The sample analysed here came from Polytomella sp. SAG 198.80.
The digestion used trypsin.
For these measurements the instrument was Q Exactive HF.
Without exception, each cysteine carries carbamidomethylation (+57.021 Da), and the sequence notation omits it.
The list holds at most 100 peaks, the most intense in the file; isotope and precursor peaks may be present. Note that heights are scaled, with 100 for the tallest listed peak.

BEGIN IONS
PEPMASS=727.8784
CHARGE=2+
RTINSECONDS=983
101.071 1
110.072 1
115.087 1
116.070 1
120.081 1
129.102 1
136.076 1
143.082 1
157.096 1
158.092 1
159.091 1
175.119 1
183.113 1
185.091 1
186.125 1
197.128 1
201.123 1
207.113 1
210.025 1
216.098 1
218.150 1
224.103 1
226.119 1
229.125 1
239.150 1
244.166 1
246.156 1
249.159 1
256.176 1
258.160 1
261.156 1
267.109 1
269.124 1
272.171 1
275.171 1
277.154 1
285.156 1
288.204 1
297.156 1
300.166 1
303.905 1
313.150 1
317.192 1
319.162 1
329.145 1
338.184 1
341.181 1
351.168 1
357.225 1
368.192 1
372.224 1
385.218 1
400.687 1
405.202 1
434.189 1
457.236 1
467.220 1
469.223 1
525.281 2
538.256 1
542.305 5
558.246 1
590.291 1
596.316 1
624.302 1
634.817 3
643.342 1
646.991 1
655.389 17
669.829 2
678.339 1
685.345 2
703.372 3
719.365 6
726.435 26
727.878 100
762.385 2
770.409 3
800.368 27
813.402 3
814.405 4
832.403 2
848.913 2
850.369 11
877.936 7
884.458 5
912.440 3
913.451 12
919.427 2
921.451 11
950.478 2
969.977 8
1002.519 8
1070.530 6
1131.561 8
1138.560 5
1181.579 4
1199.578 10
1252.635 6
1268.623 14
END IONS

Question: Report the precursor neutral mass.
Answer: The calculation (m/z − 1.00728) × 2 returns 1453.742 Da.

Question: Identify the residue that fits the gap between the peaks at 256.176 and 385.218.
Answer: The residue mass of glutamate (E) is 129.043, which matches the gap of 129.042.

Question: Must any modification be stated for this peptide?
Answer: The answer is no.

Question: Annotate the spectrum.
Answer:
101.071,imm. Q
115.087,AA-28 internal
143.082,AA internal
158.092,y1-17
159.091,imm. W
175.119,y1
226.119,PQ internal
239.150,b2-17
246.156,y2
256.176,b2
297.156,PQA internal
300.166,y3-17
317.192,y3
357.225,a3
368.192,b3-17
385.218,b3
400.687,b6(2+)
457.236,b7(2+)
525.281,y5-17
542.305,y5
655.389,y6
669.829,y11-17(2+)
678.339,y11(2+)
685.345,b5
719.365,parent-17(2+)
727.878,parent(2+)
770.409,y7
800.368,b6
884.458,y8
913.451,b7
1070.530,y9
1138.560,b9
1181.579,y10-18
1199.578,y10

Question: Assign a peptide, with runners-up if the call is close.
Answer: VREWNDLPQAAR (confidence 0.99)

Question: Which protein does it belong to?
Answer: Adenylosuccinate synthetase (A6XGV9, Polytomella parva), residues 74 to 85.

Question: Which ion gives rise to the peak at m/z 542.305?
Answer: Peak m/z 542.305 -> y5: the last 5 residues (PQAAR), charge 1+.

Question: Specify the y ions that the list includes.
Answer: y1, y2, y3, y5, y6, y7, y8, y9, y10 and y11.